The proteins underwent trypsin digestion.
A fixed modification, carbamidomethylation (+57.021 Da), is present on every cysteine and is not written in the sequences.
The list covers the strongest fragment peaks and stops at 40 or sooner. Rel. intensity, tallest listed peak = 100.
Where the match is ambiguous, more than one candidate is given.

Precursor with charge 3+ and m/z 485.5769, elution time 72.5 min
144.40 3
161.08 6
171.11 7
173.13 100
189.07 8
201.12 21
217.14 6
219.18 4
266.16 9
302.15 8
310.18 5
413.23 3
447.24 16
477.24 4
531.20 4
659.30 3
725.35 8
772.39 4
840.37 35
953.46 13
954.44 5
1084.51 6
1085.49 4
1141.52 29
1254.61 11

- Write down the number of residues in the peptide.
  12 residues.

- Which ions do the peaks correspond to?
  310.18 = y2 +KY, 447.24 = y3 +H, 725.35 = y5 +MF, 840.37 = y6 +D, 953.46 = y7 +I, 477.24 = y7^2, 1084.51 = y8 +M, 1141.52 = y9 +G, 1254.61 = y10 +I, 201.12 = b2 +SI, 173.13 = a2, 161.08 = int(GM-CO), 171.11 = int(IG), 189.07 = int(GM), 266.16 = int(HK), 302.15 = int(IGM), 413.23 = int(FHK)

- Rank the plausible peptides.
  SIIGMIDMFHKY
Match confidence: secure, 99%
Close rivals: n/a

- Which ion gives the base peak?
  mz=173.13; ion=a2; description=the first 2 residues (SI), charge 1+, minus CO